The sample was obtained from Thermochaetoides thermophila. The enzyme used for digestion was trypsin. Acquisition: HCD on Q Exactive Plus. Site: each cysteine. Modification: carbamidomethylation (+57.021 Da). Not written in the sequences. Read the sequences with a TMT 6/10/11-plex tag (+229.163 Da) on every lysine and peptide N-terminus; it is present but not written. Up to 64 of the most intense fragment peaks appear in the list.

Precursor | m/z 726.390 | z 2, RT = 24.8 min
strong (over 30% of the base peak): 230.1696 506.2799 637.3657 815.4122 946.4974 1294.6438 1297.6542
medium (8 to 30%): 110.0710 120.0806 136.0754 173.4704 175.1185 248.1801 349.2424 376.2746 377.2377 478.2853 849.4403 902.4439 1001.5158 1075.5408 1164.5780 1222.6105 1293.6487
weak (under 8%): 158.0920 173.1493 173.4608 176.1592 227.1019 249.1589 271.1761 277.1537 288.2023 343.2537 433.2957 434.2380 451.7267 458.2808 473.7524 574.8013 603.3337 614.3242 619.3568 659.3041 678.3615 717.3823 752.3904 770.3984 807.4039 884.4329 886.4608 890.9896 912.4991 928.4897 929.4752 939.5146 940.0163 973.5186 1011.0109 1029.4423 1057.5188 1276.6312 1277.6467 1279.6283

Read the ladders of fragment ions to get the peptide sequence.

In neutral form, the 2+ precursor at m/z 726.390 has a mass of 1450.765 Da.

y ions, from the C-terminus, starting at water plus a proton (19.018):
y1 175.1185: +156.1007 = R
y2 288.2023: +113.0838 = L/I
y 637.3657: +349.1634 = a gap (residues unknown)
y 752.3904: +115.0247 = D
y 849.4403: +97.0499 = P
y 946.4974: +97.0571 = P
y 1075.5408: +129.0434 = E
From: last y ion; to: whole peptide (MH+); difference: 376.23 = F with the terminal +229.16

In the b series, reading runs from the N-terminus and begins at a proton (1.007):
b1 377.2377: +376.2304 = F with the terminal +229.16
b2 506.2799: +129.0422 = E
b3 603.3337: +97.0538 = P
b5 815.4122: +212.0785 = possibly D + P (order not shown)
b6 902.4439: +87.0317 = S
b7 1001.5158: +99.0719 = V
b8 1164.5780: +163.0622 = Y
From the final b ion to the whole peptide (MH+ minus water): 269.18 = possibly L/I + R (order not shown)

Assigned peptide FEPPDSVYLR, theoretical mass 1450.766 Da. Note that the steps do not separate L from I.

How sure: 99%
Fragment ions:
  175.1185 y1
  288.2023 y2
  637.3657 y5
  752.3904 y6
  849.4403 y7
  946.4974 y8
  473.7524 y8++
  1075.5408 y9
  377.2377 b1
  506.2799 b2
  603.3337 b3
  815.4122 b5
  902.4439 b6
  1001.5158 b7
  1164.5780 b8
  158.0920 y1-NH3
  271.1761 y2-NH3
  434.2380 y3-NH3
  619.3568 y5-H2O
  928.4897 y8-H2O
  929.4752 y8-NH3
  884.4329 b6-H2O
  349.2424 a1
  478.2853 a2
  973.5186 a7
  717.3823 prec-H2O++
  227.1019 EP internal
  249.1589 YL-CO internal
  277.1537 YL internal
  659.3041 PPDSVY internal
  120.0806 F immonium
  136.0754 Y immonium
  230.1696 tag ion